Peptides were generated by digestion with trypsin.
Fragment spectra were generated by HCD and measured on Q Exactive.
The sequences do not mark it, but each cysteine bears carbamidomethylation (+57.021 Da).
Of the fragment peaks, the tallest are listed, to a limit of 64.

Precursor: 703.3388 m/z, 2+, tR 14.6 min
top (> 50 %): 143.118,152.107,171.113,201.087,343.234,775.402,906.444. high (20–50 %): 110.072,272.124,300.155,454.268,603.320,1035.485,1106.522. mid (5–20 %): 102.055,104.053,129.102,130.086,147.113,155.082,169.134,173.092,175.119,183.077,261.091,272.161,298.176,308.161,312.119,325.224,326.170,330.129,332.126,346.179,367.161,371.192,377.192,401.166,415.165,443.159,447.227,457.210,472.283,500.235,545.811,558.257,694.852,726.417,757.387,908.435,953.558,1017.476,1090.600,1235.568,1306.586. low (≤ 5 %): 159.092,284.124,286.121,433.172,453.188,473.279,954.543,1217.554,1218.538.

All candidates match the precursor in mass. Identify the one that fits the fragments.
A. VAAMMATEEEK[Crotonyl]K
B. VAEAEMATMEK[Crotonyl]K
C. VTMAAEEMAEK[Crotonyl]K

B. The b and y ions that match come to 6 for A, 12 for B and 4 for C.

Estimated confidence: 99%
Ions assigned: 147.113 is y1 | 343.234 is y2 | 603.320 is y4 | 775.402 is y6 | 906.444 is y7 | 1035.485 is y8 | 1106.522 is y9 | 1235.568 is y10 | 171.113 is b2 | 300.155 is b3 | 371.192 is b4 | 500.235 is b5 | 129.102 is y1-H2O | 130.086 is y1-NH3 | 325.224 is y2-H2O | 454.268 is y3-H2O | 757.387 is y6-H2O | 1017.476 is y8-H2O | 1217.554 is y10-H2O | 1218.538 is y10-NH3 | 143.118 is a2 | 272.161 is a3 | 155.082 is internal-AT-H2O | 173.092 is internal-AT | 183.077 is internal-AE-H2O | 201.087 is internal-AE | 261.091 is internal-EM | 272.124 is internal-AEA | 298.176 is internal-EK[Crotonyl]-CO | 308.161 is internal-EK[Crotonyl]-H2O | 312.119 is internal-EAE-H2O | 326.170 is internal-EK[Crotonyl] | 330.129 is internal-EAE | 332.126 is internal-AEM | 401.166 is internal-AEAE | 433.172 is internal-EMAT | 457.210 is internal-MEK[Crotonyl] | 558.257 is internal-TMEK[Crotonyl] | 102.055 is imm E | 104.053 is imm M